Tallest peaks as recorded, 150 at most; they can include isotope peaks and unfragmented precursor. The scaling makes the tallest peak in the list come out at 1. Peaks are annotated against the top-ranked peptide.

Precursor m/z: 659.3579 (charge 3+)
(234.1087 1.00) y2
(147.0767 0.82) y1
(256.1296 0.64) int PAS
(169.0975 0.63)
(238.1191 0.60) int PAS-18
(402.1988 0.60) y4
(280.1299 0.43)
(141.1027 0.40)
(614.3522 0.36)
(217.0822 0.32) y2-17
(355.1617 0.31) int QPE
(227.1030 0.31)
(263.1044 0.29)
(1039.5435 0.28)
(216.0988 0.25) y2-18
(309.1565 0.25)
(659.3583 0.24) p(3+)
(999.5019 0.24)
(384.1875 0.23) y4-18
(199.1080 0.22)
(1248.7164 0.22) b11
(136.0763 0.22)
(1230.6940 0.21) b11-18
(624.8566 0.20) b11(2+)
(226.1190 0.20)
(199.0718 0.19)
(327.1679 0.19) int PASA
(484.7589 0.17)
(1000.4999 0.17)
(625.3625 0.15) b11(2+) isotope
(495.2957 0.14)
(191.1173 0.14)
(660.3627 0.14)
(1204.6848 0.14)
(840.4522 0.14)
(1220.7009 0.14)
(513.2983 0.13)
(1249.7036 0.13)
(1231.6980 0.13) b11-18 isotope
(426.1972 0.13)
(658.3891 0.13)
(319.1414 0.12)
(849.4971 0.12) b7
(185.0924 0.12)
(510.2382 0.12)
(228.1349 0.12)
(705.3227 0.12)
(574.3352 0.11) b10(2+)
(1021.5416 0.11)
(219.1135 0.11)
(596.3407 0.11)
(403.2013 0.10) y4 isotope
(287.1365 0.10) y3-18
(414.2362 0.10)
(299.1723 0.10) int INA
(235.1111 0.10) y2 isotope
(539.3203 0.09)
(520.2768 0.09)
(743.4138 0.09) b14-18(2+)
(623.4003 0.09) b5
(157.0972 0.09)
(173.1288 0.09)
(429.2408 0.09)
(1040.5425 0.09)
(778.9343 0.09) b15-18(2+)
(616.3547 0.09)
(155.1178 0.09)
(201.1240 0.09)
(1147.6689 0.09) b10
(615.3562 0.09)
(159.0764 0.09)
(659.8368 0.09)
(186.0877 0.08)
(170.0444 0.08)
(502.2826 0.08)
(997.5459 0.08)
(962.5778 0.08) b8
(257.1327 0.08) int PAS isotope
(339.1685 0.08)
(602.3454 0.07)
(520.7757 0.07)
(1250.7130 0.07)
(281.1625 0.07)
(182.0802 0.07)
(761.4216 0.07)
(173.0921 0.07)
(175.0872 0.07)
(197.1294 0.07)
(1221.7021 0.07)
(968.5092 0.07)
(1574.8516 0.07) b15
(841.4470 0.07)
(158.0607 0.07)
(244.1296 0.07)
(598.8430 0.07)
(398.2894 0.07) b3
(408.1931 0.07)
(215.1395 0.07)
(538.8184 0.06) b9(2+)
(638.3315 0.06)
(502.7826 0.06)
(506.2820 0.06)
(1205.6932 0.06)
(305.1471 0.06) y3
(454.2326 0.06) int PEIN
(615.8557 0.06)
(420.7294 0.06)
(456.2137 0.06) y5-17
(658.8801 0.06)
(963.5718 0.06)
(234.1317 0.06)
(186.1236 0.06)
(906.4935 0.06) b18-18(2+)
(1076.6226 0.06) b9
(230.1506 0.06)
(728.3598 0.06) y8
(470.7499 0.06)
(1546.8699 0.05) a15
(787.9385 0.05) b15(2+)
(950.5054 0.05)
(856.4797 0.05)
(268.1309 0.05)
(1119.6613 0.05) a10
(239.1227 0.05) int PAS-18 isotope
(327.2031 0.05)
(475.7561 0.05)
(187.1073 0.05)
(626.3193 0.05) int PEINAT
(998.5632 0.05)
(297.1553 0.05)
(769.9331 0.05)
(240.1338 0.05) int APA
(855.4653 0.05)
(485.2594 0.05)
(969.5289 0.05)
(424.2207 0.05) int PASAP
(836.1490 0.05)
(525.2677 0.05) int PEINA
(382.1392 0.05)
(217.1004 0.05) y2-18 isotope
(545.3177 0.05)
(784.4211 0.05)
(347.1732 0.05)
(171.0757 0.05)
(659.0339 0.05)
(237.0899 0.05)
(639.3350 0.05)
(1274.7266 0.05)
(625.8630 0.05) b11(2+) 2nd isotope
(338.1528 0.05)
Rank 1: IKRPQPEINATPASAPASQ
Match confidence: confident, 99%
Chemical formula: C85H142N26O28
Calculated mass: 1975.0487 Da
Precursor mass error: +1.6 ppm
Explained intensity: 43%
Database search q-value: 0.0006
Protein match: Lipoprotein SmpA/OmlA domain-containing protein (NITMOv2_4555, A0A0K2GJA1)
Protein's organism: Nitrospira moscoviensis
Observed mass: 1975.052 Da
Order taken from the database: I1-R3, P4-Q5, P6-E7, P12-A15

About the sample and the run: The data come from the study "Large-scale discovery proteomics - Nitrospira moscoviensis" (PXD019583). Sample from Nitrospira moscoviensis. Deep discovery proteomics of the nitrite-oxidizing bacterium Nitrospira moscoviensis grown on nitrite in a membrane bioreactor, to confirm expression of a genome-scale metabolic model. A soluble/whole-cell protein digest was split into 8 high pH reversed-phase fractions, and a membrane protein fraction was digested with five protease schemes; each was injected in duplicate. Recorded for this sample: strain: M-1; genome: NZ_CP011801.1; material: cells; medium: NOB mineral salts medium with nitrite; setting: membrane bioreactor, steady state; extract: membrane protein fraction (DDM solubilised). enzyme=chymotrypsin. Acquisition was done on Q Exactive.